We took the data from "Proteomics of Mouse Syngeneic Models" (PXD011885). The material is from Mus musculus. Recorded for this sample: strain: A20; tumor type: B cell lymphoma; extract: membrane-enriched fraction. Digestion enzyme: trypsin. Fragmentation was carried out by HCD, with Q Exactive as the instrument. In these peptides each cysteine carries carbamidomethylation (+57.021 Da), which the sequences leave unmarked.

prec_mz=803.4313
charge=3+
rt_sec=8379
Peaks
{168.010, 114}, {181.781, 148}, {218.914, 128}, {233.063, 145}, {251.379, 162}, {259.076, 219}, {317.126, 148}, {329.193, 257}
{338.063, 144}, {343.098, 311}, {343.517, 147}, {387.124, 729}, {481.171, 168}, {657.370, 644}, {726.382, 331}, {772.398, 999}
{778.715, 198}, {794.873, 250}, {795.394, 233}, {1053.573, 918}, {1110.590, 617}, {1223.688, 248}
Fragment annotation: 329.193 (y(3) +PGR), 657.370 (y(6) +LNT), 772.398 (y(7) +D), 1053.573 (y(10) +PAL), 1110.590 (y(11) +G), 1223.688 (y(12) +L), 726.382 (y(14)^2 +PM), 317.126 (b(3) +AMN)
Call: AMNLDVVLTPMLGPALDLNTPGR
Match confidence: 90%
Could also be: none close
Modified residues: none | Elemental formula: C105H178N28O32S2 | Explained intensity: 57% | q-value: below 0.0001 | From protein: Fatty-acid amide hydrolase 1 (Faah, O08914) | Protein positions: 464-486 | Observed mass: 2407.272 Da | Stretches of unproven order: A1-N3, L4-T9, P10-M11, P14-L16, L18-T20, P21-R23